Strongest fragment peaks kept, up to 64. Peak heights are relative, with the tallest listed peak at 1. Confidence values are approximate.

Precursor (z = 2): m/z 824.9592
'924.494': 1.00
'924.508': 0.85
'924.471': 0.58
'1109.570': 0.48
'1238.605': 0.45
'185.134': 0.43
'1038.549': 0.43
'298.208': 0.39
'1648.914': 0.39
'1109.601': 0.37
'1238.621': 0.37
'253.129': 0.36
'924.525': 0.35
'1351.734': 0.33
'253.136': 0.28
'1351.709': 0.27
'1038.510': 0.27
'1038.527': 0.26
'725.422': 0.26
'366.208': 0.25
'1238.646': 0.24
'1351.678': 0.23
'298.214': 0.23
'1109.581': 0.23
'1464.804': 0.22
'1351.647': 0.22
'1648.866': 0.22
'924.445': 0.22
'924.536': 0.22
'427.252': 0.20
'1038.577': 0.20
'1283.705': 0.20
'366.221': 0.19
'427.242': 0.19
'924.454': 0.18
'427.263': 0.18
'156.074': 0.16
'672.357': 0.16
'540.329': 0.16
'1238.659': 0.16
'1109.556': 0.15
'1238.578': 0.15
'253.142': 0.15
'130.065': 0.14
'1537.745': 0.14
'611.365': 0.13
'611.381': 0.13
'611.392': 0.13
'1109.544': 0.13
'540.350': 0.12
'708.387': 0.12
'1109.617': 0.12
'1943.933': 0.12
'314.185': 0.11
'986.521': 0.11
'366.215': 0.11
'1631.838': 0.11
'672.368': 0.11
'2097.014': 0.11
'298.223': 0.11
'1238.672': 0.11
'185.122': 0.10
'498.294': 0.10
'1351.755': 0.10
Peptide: IAILEANPNTFVLPH [99%]
Modifications: none
Formula: C77H121N19O21
Mass error: +3.3 ppm
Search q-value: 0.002
Neutral mass: 1647.904 Da
Specificity: one end was not made by the enzyme
Order not fixed by the main ion series: I1-A2, P8-V12
Matched peaks:
- 156.074: y1
- 253.129: y2
- 298.214: b3
- 366.215: y3
- 540.329: b5
- 611.381: b6
- 708.387: b7-NH3
- 725.422: b7
- 924.494: y8
- 1038.527: y9
- 1109.570: y10
- 1238.621: y11
- 1283.705: b12
- 1351.709: y12
- 1464.804: y13
- 1648.914: parent

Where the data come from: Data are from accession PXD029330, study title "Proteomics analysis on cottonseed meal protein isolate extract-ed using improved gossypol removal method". The sample is from Gossypium hirsutum. The sample: material: cottonseed meal protein isolate; treatment: gossypol removal (phosphoric acid in ethanol). Enzymatic digestion was performed using trypsin. Note that the instrument was TripleTOF 6600.